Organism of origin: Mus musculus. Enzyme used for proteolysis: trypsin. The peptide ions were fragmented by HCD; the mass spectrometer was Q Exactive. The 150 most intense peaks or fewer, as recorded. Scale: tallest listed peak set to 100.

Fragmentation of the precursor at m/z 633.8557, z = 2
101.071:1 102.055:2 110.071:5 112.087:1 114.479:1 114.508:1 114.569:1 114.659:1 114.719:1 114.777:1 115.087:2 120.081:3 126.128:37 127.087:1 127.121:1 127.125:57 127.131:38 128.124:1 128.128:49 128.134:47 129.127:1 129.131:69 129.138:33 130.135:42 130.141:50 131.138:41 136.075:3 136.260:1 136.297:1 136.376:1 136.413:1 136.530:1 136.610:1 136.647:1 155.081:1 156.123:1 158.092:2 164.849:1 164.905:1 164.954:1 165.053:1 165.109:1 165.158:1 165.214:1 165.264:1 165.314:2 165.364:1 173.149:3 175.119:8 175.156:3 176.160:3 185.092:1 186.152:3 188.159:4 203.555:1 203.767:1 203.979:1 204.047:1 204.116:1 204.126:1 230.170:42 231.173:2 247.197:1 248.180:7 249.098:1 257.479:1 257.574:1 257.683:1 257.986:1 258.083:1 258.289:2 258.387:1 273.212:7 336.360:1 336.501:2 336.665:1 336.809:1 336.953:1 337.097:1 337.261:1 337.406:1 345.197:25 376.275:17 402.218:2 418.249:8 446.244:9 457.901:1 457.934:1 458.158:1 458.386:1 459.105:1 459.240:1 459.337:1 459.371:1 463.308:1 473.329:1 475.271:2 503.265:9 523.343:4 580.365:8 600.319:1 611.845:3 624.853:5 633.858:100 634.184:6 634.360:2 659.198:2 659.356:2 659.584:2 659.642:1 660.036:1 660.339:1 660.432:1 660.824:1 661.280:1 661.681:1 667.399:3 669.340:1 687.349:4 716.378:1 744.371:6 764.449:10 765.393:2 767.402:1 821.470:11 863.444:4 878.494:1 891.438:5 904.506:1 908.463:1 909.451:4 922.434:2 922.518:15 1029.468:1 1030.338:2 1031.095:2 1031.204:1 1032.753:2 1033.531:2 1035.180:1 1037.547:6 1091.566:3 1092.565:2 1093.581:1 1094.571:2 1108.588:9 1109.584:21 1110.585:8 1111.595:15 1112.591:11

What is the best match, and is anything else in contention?
(tmt)-DTGPSGFK(tmt)
Reliability: confident, 99%

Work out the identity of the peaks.
120.081 (immonium F), 126.128 (tag reporter), 127.121 (tag reporter), 127.125 (tag reporter), 127.131 (tag reporter), 128.124 (tag reporter), 128.128 (tag reporter), 128.134 (tag reporter), 129.127 (tag reporter), 129.131 (tag reporter), 129.138 (tag reporter), 130.135 (tag reporter), 130.141 (tag reporter), 131.138 (tag reporter), 230.170 (cleaved tag), 231.173 (cleaved tag+i), 345.197 (b1), 376.275 (y1), 418.249 (a2), 446.244 (b2), 475.271 (a3), 503.265 (b3), 523.343 (y2), 580.365 (y3), 600.319 (b4), 624.853 (precursor-18(2+)), 633.858 (precursor(2+)), 634.360 (precursor(2+)+i), 659.356 (a5), 667.399 (y4), 669.340 (b5-18), 687.349 (b5), 716.378 (a6), 744.371 (b6), 764.449 (y5), 821.470 (y6), 863.444 (a7), 891.438 (b7), 904.506 (y7-18), 922.518 (y7)

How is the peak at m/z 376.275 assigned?
For m/z 376.275, the assignment is y1: the last residue (K), charge 1+.

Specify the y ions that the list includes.
y1, y2, y3, y4, y5, y6 and y7.